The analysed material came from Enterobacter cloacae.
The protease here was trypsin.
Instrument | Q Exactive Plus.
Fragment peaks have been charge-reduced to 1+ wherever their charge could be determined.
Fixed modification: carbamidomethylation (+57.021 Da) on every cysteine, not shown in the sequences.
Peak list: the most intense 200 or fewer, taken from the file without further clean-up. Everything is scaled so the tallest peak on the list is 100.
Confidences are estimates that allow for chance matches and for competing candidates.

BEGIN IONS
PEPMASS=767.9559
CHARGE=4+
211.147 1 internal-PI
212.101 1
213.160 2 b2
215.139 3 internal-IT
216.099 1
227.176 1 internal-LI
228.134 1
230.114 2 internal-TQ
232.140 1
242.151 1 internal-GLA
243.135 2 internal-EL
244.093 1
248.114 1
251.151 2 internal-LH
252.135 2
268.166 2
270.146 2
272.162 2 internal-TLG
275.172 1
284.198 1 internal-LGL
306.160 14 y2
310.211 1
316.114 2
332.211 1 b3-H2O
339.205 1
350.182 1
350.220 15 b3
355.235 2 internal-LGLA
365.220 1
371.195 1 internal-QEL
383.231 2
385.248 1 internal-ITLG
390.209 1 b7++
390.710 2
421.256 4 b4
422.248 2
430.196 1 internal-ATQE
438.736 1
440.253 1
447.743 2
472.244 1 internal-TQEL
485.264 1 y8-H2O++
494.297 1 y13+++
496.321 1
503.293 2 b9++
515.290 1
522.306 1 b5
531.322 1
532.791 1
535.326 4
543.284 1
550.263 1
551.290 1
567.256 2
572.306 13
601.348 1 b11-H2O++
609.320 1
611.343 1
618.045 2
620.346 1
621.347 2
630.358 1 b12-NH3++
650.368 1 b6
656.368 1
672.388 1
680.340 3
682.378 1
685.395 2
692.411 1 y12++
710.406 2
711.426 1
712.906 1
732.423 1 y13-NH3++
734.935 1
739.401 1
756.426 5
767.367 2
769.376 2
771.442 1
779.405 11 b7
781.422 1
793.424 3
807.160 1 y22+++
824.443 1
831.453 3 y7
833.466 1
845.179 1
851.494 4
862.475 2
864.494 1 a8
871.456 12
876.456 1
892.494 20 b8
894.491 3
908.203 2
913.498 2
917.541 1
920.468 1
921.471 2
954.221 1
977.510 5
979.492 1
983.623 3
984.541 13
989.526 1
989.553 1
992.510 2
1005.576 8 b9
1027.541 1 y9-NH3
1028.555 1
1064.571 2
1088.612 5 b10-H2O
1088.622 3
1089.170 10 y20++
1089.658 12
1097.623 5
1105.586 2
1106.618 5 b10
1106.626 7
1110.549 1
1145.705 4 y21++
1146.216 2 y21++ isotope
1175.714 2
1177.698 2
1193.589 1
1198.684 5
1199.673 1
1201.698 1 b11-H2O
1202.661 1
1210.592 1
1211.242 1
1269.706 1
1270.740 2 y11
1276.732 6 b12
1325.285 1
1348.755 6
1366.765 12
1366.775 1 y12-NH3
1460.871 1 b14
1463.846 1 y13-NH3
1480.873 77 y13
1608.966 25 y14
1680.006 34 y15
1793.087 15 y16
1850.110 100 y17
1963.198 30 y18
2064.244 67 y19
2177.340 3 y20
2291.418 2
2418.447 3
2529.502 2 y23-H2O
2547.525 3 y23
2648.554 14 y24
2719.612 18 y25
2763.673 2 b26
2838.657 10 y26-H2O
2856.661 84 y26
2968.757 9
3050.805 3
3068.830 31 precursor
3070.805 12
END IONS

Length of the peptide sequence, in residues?
28 residues in total.

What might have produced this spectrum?
  VLHATQELITLGLAKPILIGRPSVIEMR - high

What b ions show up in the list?
b2, b3, b4, b5, b6, b7, b8, b9, b10, b12, b14 and b26.